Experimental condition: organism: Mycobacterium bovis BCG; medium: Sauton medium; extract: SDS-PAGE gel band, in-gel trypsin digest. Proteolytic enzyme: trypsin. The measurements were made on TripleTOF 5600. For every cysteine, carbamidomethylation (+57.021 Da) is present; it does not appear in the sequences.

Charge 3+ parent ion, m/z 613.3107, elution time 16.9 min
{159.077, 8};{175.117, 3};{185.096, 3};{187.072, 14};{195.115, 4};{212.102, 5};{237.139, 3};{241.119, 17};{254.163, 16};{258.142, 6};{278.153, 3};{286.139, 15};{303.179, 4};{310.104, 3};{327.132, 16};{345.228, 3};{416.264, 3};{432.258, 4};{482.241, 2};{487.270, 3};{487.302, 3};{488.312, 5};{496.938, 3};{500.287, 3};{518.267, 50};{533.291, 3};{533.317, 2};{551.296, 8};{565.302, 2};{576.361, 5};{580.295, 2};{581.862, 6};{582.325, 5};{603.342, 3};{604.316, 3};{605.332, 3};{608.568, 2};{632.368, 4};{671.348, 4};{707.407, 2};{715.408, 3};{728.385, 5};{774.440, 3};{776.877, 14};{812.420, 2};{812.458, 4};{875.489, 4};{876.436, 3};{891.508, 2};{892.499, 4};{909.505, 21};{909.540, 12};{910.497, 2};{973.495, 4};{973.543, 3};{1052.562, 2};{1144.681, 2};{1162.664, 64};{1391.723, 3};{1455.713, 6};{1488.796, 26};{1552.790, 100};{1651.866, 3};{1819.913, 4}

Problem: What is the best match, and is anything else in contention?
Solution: N[+0.9840]AVPNDPRPPM[+15.9949]VTSGLR (98%)

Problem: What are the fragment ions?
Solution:
ion	m/z
y1+	175.117
y3+	345.228
y4+	432.258
y5+	533.317
y6+	632.368
y8+	876.436
y9+	973.495
y9++	487.270
y10++	565.302
y12++	671.348
y13+	1455.713
y13++	728.385
y14+	1552.790
y14++	776.877
y14+++	518.267
y15+	1651.866
y15+++	551.296
b2+	187.072
b3+	286.139
y7-CH4SO+	715.408
y8-CH4SO+	812.458
y9-CH4SO+	909.505
y11-CH4SO+	1162.664
y11-NH3++	605.332
y13-CH4SO+	1391.723
y14-CH4SO+	1488.796
a2+	159.077
a3+	258.142
internal-PND	327.132
y9-CH4SO+ isotope	910.497